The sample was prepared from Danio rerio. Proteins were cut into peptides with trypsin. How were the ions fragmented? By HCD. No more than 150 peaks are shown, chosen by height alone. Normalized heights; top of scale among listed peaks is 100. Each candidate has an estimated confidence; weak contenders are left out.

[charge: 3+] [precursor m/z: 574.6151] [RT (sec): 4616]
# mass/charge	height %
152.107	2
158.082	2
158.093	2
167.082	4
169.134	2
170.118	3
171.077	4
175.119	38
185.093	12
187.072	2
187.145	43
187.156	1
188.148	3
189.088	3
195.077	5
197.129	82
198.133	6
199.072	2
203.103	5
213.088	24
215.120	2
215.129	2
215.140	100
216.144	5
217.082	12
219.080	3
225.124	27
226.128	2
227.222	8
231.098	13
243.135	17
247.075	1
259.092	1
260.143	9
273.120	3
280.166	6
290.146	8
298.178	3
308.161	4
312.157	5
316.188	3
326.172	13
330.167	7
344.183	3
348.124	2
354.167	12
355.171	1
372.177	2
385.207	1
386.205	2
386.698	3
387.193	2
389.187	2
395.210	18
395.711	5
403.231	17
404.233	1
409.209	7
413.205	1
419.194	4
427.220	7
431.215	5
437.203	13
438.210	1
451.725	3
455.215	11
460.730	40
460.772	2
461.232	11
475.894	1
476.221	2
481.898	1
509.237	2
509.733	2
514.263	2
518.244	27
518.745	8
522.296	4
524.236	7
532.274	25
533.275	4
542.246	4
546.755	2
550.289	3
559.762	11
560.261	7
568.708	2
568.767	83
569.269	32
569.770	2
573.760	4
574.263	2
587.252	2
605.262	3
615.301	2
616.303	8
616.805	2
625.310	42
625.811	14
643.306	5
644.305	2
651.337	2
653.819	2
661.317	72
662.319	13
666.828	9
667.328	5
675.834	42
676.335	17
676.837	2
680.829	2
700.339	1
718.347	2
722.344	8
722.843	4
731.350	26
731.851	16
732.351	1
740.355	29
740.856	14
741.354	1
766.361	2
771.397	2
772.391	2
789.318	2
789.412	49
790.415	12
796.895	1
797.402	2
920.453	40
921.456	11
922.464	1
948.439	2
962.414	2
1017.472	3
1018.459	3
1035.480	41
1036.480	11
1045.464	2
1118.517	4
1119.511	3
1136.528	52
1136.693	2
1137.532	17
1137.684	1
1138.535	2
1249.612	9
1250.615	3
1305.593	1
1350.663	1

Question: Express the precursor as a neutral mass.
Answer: Computed: 1720.823 Da. Method: (m/z − 1.00728) × 3.

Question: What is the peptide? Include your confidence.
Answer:
1. ELETLTDMKEELDR, probability 99%

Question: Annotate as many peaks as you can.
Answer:
175.12: y1 +R
290.15: y2 +D
403.23: y3 +L
532.27: y4 +E
661.32: y5 +E
789.41: y6 +K
395.21: y6²⁺
920.45: y7 +M
460.73: y7²⁺
1035.48: y8 +D
518.24: y8²⁺
1136.53: y9 +T
568.77: y9²⁺
1249.61: y10 +L
625.31: y10²⁺
1350.66: y11 +T
675.83: y11²⁺
740.36: y12²⁺ +E
796.90: y13²⁺ +L
243.14: b2 +EL
372.18: b3 +E
158.09: y1-NH3
273.12: y2-NH3
386.21: y3-NH3
514.26: y4-H2O
643.31: y5-H2O
771.40: y6-H2O
772.39: y6-NH3
386.70: y6-NH3²⁺
451.73: y7-H2O²⁺
1017.47: y8-H2O
1018.46: y8-NH3
509.24: y8-H2O²⁺
1118.52: y9-H2O
559.76: y9-H2O²⁺
616.30: y10-H2O²⁺
666.83: y11-H2O²⁺
731.35: y12-H2O²⁺
225.12: b2-H2O
354.17: b3-H2O
455.22: b4-H2O
215.14: a2
344.18: a3
189.09: internal-TD-CO
199.07: internal-TD-H2O
203.10: internal-ET-CO
213.09: internal-ET-H2O
217.08: internal-TD
219.08: internal-DM-CO
231.10: internal-ET
247.08: internal-DM
259.09: internal-EE
260.14: internal-MK
298.18: internal-TLT-H2O
312.16: internal-LTD-H2O
316.19: internal-TLT
330.17: internal-LTD
348.12: internal-TDM
389.19: internal-MKE
431.22: internal-TLTD
476.22: internal-TDMK
216.14: a2+i
226.13: b2-H2O+i
355.17: b3-H2O+i
395.71: y6²⁺+i
404.23: y3+i
461.23: y7²⁺+i
518.75: y8²⁺+i
533.28: y4+i
560.26: y9-H2O²⁺+i
569.27: y9²⁺+i
569.77: y9²⁺+2i
616.81: y10-H2O²⁺+i
625.81: y10²⁺+i
644.31: y5-H2O+i
662.32: y5+i
667.33: y11-H2O²⁺+i
676.34: y11²⁺+i
676.84: y11²⁺+2i
731.85: y12-H2O²⁺+i
732.35: y12-H2O²⁺+2i
740.86: y12²⁺+i
741.35: y12²⁺+2i
790.42: y6+i
797.40: y13²⁺+i
921.46: y7+i
922.46: y7+2i
1036.48: y8+i
1137.53: y9+i
1138.54: y9+2i
1250.62: y10+i

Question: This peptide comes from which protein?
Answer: Myosin-9 isoform X1 (myh9b, A0AC58J082), residues 1487 to 1500.

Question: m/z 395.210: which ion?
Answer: mz=395.210; ion=y6²⁺; description=the last 6 residues (KEELDR), charge 2+

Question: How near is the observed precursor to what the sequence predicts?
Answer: With a calculated m/z of 574.6136, the error comes to +2.6 ppm.

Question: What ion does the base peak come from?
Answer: mz=215.140; ion=a2; description=the first 2 residues (EL), charge 1+, minus CO